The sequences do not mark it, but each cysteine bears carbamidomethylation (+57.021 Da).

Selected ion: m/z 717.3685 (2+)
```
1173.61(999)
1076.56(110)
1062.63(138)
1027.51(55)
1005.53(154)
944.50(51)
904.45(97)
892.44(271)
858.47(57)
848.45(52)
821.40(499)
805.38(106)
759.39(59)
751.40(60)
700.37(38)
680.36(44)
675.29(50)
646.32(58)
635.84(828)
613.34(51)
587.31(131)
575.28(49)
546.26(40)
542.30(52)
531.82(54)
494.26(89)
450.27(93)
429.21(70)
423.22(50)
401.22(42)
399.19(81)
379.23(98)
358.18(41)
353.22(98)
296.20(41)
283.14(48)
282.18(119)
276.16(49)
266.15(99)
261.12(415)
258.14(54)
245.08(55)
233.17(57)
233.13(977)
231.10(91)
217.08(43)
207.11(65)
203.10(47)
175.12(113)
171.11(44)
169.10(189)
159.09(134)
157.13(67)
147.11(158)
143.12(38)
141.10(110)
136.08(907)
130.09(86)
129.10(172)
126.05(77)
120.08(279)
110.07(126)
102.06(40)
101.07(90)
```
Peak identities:
y1 +K	147.11
y2 +E	276.16
y3 +F	423.22
y4 +A	494.26
y7 +PTE	821.40
y8 +A	892.44
y9 +L	1005.53
y10 +A	1076.56
y11 +P	1173.61
y11(2+)	587.31
y12(2+) +P	635.84
b2 +YP	261.12
b3 +P	358.18
b4 +A	429.21
b5 +L	542.30
b6 +A	613.34
y1-18	129.10
y1-17	130.09
y2-18	258.14
a2	233.13
a4	401.22
int(PA-28)	141.10
int(PA)	169.10
int(TE-28)	203.10
int(TE)	231.10
int(PPA)	266.15
int(PAL)	282.18
int(PALA)	353.22
int(PPAL)	379.23
int(APTE)	399.19
int(PPALA)	450.27
int(PTEAFE)	675.29
Imm-E	102.06
Imm-F	120.08
Imm-Y	136.08
Possible peptides:
  YPPALAPTEAFEK (0.99)
Formula: C68H100N14O20 | Precursor mass error: -1.0 ppm | Explained intensity: 80% | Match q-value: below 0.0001 | Species: Myxococcus xanthus | Neutral mass: 1432.722 Da | Residues whose order the peaks leave open: P7-E9

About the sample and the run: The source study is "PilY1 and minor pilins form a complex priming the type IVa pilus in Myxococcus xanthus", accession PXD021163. The sample was sourced from Myxococcus xanthus DK 1622. Experimental condition: strain: DK1622 derivative. Proteolysis was carried out with trypsin. What were the spectra measured on? Q Exactive.